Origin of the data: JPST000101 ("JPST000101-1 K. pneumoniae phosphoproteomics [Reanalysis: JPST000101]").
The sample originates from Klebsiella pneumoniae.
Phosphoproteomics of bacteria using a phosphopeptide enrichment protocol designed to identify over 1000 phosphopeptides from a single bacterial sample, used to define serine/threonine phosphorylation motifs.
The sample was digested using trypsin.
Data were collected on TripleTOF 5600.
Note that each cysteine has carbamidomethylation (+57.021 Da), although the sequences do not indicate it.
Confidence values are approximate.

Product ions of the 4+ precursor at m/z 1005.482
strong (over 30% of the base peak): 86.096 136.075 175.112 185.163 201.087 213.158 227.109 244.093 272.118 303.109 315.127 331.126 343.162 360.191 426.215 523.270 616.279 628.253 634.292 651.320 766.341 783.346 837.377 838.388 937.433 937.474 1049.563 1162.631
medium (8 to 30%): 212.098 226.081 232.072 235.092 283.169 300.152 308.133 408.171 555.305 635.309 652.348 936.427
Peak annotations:
| m/z | ion |
|---|---|
| 86.096 | imm L/I |
| 136.075 | imm Y |
| 185.163 | a2 |
| 213.158 | b2 |
| 300.152 | internal VAE |
| 303.109 | internal AAC |
| 315.127 | internal ADQ |
| 360.191 | y3 |
| 523.270 | y4 |
| 555.305 | b6 |
| 634.292 | y5-NH3 |
| 651.320 | y5 |
| 766.341 | y6 |
| 837.377 | y7 |
| 936.427 | y8 |
| 1162.631 | y10 |
Peptide matches:
1. LVAEAACAEGETIHNMPGGVDSDQVYAALLVADQYGQR	tentative, 60%